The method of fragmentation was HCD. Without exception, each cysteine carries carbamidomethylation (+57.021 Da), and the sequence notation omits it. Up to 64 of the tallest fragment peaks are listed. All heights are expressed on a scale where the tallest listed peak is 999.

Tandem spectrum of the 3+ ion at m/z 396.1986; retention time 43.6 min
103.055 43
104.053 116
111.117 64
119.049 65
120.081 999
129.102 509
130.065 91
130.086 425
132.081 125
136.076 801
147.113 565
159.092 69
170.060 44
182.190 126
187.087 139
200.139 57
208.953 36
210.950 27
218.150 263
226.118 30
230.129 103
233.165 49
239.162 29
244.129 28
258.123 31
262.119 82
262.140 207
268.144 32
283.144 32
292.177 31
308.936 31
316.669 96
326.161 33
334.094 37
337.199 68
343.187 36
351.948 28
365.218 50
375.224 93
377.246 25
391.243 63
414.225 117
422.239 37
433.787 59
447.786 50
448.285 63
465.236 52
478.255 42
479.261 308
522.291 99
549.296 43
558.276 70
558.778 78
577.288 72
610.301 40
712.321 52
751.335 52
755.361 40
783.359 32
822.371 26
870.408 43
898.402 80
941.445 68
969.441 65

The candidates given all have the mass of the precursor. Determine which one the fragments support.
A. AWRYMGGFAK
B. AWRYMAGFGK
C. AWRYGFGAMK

Which one? A, AWRYMGGFAK.

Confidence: 0.99
Fragment matches: 147.113 [y1+ +K] | 218.150 [y2+ +A] | 365.218 [y3+ +F] | 422.239 [y4+ +G] | 479.261 [y5+ +G] | 610.301 [y6+ +M] | 465.236 [y8++ +RY] | 558.276 [y9++ +W] | 258.123 [b2+ +AW] | 414.225 [b3+ +R] | 577.288 [b4+ +Y] | 822.371 [b7+ +MGG] | 969.441 [b8+ +F] | 129.102 [y1-H2O+] | 130.086 [y1-NH3+] | 200.139 [y2-H2O+] | 230.129 [a2+] | 549.296 [a4+] | 941.445 [a8+] | 262.119 [GGF internal] | 343.187 [WR internal] | 104.053 [imm(M)] | 120.081 [imm(F)] | 136.076 [imm(Y)] | 159.092 [imm(W)] | 558.778 [y9++ iso1]